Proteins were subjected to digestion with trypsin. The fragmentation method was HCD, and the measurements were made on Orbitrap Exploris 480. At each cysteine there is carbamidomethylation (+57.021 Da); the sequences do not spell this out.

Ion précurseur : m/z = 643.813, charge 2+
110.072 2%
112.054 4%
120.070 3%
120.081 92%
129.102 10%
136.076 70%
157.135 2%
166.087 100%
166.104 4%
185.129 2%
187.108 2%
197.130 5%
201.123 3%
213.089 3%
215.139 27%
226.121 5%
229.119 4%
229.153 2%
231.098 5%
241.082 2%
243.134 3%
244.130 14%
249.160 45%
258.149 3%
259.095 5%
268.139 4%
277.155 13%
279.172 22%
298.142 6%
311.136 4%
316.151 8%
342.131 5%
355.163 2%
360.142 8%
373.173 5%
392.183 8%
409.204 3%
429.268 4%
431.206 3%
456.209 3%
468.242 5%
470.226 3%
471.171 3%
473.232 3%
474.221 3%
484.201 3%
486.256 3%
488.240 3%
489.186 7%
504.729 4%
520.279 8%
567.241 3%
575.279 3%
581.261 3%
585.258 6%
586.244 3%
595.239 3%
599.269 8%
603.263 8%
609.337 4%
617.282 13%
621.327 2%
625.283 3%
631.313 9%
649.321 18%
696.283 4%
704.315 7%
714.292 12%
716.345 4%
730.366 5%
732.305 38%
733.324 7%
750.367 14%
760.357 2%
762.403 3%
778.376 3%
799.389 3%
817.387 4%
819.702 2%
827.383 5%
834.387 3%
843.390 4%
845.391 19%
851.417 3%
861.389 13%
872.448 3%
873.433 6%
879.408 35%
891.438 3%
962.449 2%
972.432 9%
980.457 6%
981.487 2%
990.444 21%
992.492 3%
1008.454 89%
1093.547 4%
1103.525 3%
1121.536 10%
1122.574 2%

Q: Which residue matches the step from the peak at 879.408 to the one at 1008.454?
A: The residue mass of glutamate (E) is 129.043, which matches the gap of 129.046.

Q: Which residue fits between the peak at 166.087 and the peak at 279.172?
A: Peak-to-peak difference 113.085; matches leucine or isoleucine (L/I), residue mass 113.084.

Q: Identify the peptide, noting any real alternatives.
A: YLDKETEEIF
Confidence: 0.99

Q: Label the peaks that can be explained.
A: 120.081 = Imm-F; 136.076 = Imm-Y; 166.087 = y1; 201.123 = int. LD-CO; 213.089 = int. ET-H2O; 215.139 = int. EI-CO; 229.119 = int. LD; 231.098 = int. ET; 241.082 = int. EE-H2O; 243.134 = int. EI; 244.130 = int. DK; 249.160 = a2; 259.095 = int. EE; 277.155 = b2; 279.172 = y2; 342.131 = int. ETE-H2O; 355.163 = int. DKE-H2O; 360.142 = int. ETE; 373.173 = int. DKE; 392.183 = b3; 431.206 = b7-H2O^2; 474.221 = int. DKET; 486.256 = int. LDKE; 489.186 = int. ETEE; 504.729 = b8^2; 520.279 = b4; 621.327 = a5; 631.313 = b5-H2O; 649.321 = b5; 750.367 = b6; 851.417 = a7; 861.389 = b7-H2O; 879.408 = b7; 980.457 = a8; 990.444 = b8-H2O; 1008.454 = b8; 1093.547 = a9; 1103.525 = b9-H2O; 1121.536 = b9

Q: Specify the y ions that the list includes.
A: y1 and y2.

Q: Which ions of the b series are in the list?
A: b2, b3, b4, b5, b6, b7, b8 and b9.

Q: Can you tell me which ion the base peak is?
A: The peak at m/z 166.087 is the ion y1, which here means the last residue (F), charge 1+.

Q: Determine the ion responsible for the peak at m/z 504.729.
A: At m/z 504.729 the ion is b8^2, which denotes the first 8 residues (YLDKETEE), charge 2+.